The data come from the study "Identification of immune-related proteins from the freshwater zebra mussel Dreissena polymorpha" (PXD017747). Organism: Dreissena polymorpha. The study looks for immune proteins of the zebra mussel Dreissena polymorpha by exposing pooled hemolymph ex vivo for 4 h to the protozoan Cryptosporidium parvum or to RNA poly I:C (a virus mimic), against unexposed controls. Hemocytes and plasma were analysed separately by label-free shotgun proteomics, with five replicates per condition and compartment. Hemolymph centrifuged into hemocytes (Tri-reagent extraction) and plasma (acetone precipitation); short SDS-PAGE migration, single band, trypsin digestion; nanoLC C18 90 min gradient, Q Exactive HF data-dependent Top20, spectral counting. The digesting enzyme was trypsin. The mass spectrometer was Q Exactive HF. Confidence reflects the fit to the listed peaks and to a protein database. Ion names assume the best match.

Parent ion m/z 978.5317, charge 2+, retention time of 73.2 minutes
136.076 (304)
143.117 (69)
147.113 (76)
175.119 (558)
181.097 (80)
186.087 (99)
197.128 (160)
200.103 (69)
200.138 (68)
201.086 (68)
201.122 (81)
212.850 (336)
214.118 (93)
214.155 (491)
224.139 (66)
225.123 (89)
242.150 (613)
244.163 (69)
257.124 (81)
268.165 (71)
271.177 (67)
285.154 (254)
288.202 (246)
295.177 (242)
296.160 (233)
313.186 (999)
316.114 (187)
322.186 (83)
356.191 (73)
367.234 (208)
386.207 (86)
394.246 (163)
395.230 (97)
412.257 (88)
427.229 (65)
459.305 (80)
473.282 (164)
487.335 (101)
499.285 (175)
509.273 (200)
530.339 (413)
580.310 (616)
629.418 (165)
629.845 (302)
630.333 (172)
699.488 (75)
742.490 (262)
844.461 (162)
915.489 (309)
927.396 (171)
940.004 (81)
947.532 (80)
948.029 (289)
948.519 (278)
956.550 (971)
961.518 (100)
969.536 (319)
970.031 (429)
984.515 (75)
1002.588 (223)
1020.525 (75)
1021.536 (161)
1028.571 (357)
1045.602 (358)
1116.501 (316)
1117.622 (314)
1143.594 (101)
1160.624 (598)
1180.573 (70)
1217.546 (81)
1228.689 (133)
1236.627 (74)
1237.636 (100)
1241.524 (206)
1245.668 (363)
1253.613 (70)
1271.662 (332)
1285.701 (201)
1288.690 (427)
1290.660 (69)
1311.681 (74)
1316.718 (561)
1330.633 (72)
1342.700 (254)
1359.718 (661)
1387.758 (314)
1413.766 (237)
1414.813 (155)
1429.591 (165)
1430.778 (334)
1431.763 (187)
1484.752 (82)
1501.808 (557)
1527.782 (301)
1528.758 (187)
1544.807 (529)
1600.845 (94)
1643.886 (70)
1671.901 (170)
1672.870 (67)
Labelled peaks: {"y1+ +R": 175.12, "y2+ +L": 288.20, "y3+ +K(carb)": 459.31, "y4+ +A": 530.34, "y5+ +V": 629.42, "y6+ +L": 742.49, "y9+ +STD": 1045.60, "y10+ +D": 1160.62, "y11+ +Q": 1288.69, "y12+ +A": 1359.72, "y13+ +A": 1430.78, "y14+ +N": 1544.81, "y15+ +V": 1643.89, "b2+ +QL": 242.15, "b3+ +A": 313.19, "b4+ +V": 412.26, "y2-NH3+": 271.18, "y9-NH3+": 1028.57, "y10-NH3+": 1143.59, "y11-NH3+": 1271.66, "y12-NH3+": 1342.70, "y14-NH3+": 1527.78, "b2-H2O+": 224.14, "b2-NH3+": 225.12, "b3-H2O+": 295.18, "b3-NH3+": 296.16, "b4-H2O+": 394.25, "b4-NH3+": 395.23, "b5-NH3+": 509.27, "b6-NH3+": 580.31, "a2+": 214.16, "prec-H2O++": 969.54, "prec-NH3++": 970.03, "internal NA": 186.09, "internal AQ": 200.10, "internal VN": 214.12, "internal NAA": 257.12, "internal AVN": 285.15, "internal AVNA": 356.19}
Shortlist:
- QLAVNAAQDSTDLVAK(carb)LR (very likely, 90%)
Modified residues: carbamylation on K16
Molecular formula: C82H142N26O29
Matched intensity: 51%
Bonds covered: 14 of 17
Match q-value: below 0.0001
Protein match: T-complex protein 1 subunit alpha (DPMN_102628, A0A9D4LJC9)
Organism: Dreissena polymorpha